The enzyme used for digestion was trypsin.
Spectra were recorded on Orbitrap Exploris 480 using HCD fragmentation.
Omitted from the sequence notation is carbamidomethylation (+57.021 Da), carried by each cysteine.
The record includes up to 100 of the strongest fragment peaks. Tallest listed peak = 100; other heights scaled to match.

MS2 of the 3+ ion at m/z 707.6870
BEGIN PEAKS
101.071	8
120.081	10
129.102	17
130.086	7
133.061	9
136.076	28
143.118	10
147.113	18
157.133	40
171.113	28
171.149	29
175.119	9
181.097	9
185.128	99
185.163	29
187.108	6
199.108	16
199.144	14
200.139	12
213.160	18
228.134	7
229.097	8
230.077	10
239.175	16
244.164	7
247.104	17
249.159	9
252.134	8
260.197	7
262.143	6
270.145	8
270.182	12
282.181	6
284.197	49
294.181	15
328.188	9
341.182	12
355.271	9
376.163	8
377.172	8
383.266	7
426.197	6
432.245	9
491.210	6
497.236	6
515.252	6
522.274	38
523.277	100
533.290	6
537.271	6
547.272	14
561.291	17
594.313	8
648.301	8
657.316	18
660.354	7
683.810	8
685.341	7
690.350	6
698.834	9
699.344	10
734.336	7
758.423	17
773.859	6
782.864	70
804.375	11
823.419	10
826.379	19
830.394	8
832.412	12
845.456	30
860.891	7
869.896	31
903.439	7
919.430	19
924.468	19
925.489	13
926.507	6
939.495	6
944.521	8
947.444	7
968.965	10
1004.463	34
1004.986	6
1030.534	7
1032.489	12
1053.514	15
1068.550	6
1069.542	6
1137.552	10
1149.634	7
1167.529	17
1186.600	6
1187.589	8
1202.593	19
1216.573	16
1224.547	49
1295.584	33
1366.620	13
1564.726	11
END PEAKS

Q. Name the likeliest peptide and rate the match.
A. IAVVSSPTAAGYGDFCHQLK
How sure: 99%

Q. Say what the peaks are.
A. 147.113 = y1, 260.197 = y2, 685.341 = y5, 832.412 = y6, 947.444 = y7, 1004.463 = y8, 1167.529 = y9, 1224.547 = y10, 1295.584 = y11, 648.301 = y11++, 1366.620 = y12, 683.810 = y12++, 734.336 = y13++, 1564.726 = y14, 782.864 = y14++, 826.379 = y15++, 869.896 = y16++, 919.430 = y17++, 968.965 = y18++, 185.128 = b2, 284.197 = b3, 383.266 = b4, 129.102 = y1-H2O, 130.086 = y1-NH3, 773.859 = y14-H2O++, 860.891 = y16-H2O++, 157.133 = a2, 355.271 = a4, 143.118 = internal-AV-CO, 171.113 = internal-AV, 171.149 = internal-VV-CO, 181.097 = internal-PT-H2O, 187.108 = internal-VS, 199.108 = internal-PT, 199.144 = internal-VV, 252.134 = internal-PTA-H2O, 270.145 = internal-PTA, 270.182 = internal-AVV, 341.182 = internal-PTAA, 101.071 = Imm-Q, 120.081 = Imm-F, 136.076 = Imm-Y

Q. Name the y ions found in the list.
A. y1, y2, y5, y6, y7, y8, y9, y10, y11, y12, y13, y14, y15, y16, y17 and y18.

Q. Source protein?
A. Exodeoxyribonuclease 7 large subunit (xseA, A0A6N2XHF8, Bacteroides intestinalis), residues 152 to 171 (not unique: other genes encoding it, 5).

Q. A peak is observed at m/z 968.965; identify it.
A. For m/z 968.965, the assignment is y18++: the last 18 residues (VVSSPTAAGYGDFCHQLK), charge 2+.